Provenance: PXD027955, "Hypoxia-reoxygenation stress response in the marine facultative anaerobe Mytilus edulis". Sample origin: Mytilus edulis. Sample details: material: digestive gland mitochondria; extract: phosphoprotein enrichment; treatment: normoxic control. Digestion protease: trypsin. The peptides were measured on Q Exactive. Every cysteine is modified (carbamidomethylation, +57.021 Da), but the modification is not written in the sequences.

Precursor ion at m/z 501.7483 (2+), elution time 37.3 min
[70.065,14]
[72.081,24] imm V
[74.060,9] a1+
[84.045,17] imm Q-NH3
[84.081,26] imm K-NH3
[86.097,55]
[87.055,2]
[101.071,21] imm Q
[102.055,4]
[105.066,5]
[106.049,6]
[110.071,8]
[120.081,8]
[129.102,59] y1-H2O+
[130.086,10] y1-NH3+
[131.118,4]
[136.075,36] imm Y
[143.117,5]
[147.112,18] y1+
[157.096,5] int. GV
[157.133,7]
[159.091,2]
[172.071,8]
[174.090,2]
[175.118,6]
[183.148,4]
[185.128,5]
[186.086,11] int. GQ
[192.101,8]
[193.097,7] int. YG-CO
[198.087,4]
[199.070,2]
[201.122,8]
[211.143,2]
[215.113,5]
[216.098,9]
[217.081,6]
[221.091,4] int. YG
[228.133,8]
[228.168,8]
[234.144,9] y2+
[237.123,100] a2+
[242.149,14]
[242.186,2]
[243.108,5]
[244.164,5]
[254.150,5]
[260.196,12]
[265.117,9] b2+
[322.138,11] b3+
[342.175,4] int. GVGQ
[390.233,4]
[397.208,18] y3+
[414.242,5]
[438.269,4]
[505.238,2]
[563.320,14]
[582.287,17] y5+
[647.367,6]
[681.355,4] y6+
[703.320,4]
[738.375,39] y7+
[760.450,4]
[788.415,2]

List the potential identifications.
{"TYGVGQYSK": "99%"}
Apparently also in the isolation window: GGGALSAVAATK/2 at m/z 501.78, with b3+ 172.071, b4+ 243.108, y4+ 390.233, y7+ 647.367, y8+ 760.450